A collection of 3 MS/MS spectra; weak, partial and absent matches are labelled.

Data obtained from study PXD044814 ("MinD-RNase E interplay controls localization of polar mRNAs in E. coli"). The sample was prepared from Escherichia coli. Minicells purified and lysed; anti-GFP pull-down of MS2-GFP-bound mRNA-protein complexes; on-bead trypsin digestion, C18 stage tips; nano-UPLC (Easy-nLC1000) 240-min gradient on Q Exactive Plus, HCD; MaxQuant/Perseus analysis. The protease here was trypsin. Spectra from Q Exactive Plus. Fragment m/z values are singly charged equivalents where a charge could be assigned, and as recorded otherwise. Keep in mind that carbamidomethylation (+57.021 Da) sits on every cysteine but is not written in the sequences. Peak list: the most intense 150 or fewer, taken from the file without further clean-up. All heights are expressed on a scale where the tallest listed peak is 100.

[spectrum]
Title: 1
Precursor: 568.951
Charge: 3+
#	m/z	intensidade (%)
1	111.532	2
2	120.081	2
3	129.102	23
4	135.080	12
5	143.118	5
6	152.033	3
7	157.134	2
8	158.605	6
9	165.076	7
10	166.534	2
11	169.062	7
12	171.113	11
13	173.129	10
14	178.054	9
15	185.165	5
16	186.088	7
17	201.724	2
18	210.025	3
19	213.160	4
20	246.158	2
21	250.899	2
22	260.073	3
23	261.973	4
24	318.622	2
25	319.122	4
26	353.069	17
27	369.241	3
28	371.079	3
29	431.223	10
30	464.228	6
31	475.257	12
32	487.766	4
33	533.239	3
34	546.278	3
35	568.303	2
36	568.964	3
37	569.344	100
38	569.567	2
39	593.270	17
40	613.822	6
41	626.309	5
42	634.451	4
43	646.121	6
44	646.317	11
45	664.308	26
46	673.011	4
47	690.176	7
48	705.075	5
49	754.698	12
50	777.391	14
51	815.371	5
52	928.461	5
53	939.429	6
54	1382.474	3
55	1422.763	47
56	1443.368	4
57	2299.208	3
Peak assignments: 246.158 = y2 +AR, 464.228 = y4 +SM, 593.270 = y5 +E, 664.308 = y6 +A, 777.391 = y7 +L, 213.160 = b2 +VL, 815.371 = b9, 928.461 = b10 +I, 185.165 = a2
Peptide call: VLDVGCGGGILAESMAR
P(correct): 0.90
Chemical formula: C70H121N21O24S2
Matched intensity: 17%
Stretches of unproven order: V1-L2, D3-G9, S14-M15, A16-R17

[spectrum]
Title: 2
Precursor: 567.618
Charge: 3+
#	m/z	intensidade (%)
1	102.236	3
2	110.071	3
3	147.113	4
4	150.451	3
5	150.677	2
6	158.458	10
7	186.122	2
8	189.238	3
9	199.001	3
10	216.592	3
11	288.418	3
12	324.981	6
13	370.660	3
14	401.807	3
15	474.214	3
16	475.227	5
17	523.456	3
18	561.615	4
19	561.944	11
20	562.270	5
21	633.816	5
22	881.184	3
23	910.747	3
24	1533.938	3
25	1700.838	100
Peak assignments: 147.113 = y1 +K, 474.214 = b4, 370.660 = b6^2 +EH, 561.615 = p-H2O^3, 561.944 = p-NH3^3, 1700.838 = p, 110.071 = immonium H
Peptide call: RMADEHGTDKTIAQK
P(correct): 0.60

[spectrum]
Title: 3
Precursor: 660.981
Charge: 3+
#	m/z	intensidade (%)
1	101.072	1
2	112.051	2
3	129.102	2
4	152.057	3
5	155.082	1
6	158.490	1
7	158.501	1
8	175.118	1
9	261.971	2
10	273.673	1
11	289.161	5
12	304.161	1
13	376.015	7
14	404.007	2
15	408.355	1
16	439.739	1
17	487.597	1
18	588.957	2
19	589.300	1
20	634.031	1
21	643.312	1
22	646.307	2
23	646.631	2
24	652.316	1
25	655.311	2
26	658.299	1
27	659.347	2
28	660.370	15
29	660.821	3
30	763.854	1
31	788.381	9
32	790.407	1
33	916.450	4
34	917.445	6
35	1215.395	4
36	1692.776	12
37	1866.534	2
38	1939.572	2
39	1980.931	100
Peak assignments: 175.118 = y1 +R, 289.161 = y2 +N, 589.300 = y9^2, 588.957 = y14^3, 1692.776 = b14, 655.311 = p-NH3^3, 1980.931 = p
Peptide call: TDRVMNSRLEFNNDNR
P(correct): 0.60